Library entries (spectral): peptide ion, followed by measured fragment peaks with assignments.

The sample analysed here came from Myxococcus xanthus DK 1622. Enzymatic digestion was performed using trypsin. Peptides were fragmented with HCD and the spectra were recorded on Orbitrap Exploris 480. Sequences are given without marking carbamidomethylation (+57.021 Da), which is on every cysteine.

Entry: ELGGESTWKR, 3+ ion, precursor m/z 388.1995
254.148 (1) / 256.092 (1) / 265.140 (1) / 281.113 (1) / 286.104 (1) / 288.484 (1) y7+++ / 295.673 (2) y4++ / 300.120 (1)
303.214 (11) y2 / 307.490 (2) y8+++ / 309.111 (1) / 312.666 (2) / 313.115 (1) / 330.193 (7) / 331.125 (2) int(GGES) / 339.190 (22) y5++
345.184 (2) y9+++ / 350.700 (3) / 376.192 (2) / 377.520 (5) / 385.703 (2) / 392.710 (1) / 394.706 (15) y6-H2O++ / 403.212 (1)
403.712 (8) y6++ / 411.728 (11) / 414.161 (1) / 417.257 (2) / 418.243 (2) / 421.217 (1) / 423.218 (3) y7-H2O++ / 432.222 (19) y7++
433.719 (1) / 442.725 (3) / 443.221 (3) / 451.728 (12) y8-H2O++ / 460.733 (100) y8++ / 467.255 (1) / 468.268 (3) / 472.264 (1) y3-NH3
489.294 (13) y3 / 516.288 (2) / 517.276 (3) y9++ / 533.800 (1) / 546.300 (4) / 573.306 (1) / 590.342 (15) y4 / 604.319 (2)
641.351 (2) / 659.379 (7) / 660.344 (5) y5-NH3 / 661.336 (8) / 675.369 (1) / 677.374 (30) y5 / 677.524 (1) / 700.387 (2)
788.400 (1) y6-H2O / 806.409 (6) y6 / 822.443 (2) / 920.452 (2) y8
Confidence: high, 99%

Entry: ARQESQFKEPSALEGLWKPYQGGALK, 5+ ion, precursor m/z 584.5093
256.129 (6) int(PSA) / 263.088 (13) / 298.155 (18) / 300.158 (6) int(LEG) / 315.181 (16) int(WK) / 392.133 (13) / 417.233 (6) y8++ / 445.277 (14) y5
468.237 (11) / 476.745 (5) / 481.277 (16) y9++ / 485.255 (9) / 486.248 (9) / 499.298 (11) / 513.270 (7) / 527.292 (9)
552.776 (12) b9++ / 564.242 (8) / 565.303 (18) / 566.292 (5) / 567.300 (8) / 569.290 (6) / 574.320 (25) y10++ / 612.380 (5)
630.859 (7) y11++ / 631.363 (7) y11++ isotope / 635.812 (17) b11-H2O++ / 640.379 (23) / 644.819 (15) b11++ / 645.813 (5) / 659.369 (73) y12++ / 666.339 (10)
671.332 (18) b12-H2O++ / 677.329 (19) / 680.336 (100) b12++ / 683.866 (6) / 687.345 (5) / 700.339 (11) b6 / 706.363 (6) / 714.885 (21) y13-H2O++
722.881 (7) / 723.386 (7) / 723.890 (51) y13++ / 728.376 (7) b19+++ / 736.347 (6) / 736.877 (29) b13++ / 776.395 (15) / 780.420 (5)
785.366 (8) / 798.920 (12) / 799.422 (13) / 801.408 (6) b14++ / 816.425 (5) y8-NH3 / 819.405 (6) / 829.911 (10) b15++ / 833.452 (80) y8
847.408 (25) b7 / 864.430 (13) / 884.433 (6) / 905.440 (29) / 961.551 (10) y9 / 1036.479 (8) / 1104.541 (8) b9 / 1105.529 (5)
Confidence: high, 99%

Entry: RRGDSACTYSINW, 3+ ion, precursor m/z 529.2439
283.145 (7) / 284.103 (6) / 285.086 (14) / 287.177 (33) / 302.113 (24) y2-NH3 / 311.138 (11) / 319.140 (19) y2 / 328.150 (9)
335.161 (6) / 341.160 (15) / 355.270 (7) / 402.187 (6) b7++ / 412.235 (7) / 432.222 (6) y3 / 440.233 (7) / 443.701 (7) b8-H2O++
452.706 (18) b8++ / 457.739 (29) / 485.261 (6) b4 / 488.321 (11) / 495.918 (71) / 499.602 (6) / 505.603 (6) / 517.564 (9)
519.770 (8) / 520.242 (13) / 523.262 (16) / 523.569 (62) parent-NH3+++ / 534.239 (28) b9++ / 561.265 (13) / 562.750 (10) / 563.756 (24)
568.749 (53) b10-H2O++ / 573.782 (45) / 577.754 (95) b10++ / 587.394 (10) / 611.297 (7) / 616.321 (7) / 618.324 (7) / 619.811 (6)
620.302 (45) / 625.289 (13) b11-H2O++ / 630.325 (59) / 634.296 (30) b11++ / 669.320 (7) / 676.355 (8) / 677.324 (18) / 680.346 (30)
685.840 (15) / 691.318 (100) b12++ / 694.846 (65) / 705.351 (10) / 708.329 (15) / 709.372 (12) / 733.355 (7) / 743.370 (11)
757.901 (12) / 773.451 (15) / 809.380 (14) / 845.459 (6) / 846.442 (12) / 868.422 (11) / 927.490 (7) / 1136.490 (6) b10-H2O
Confidence: high, 99%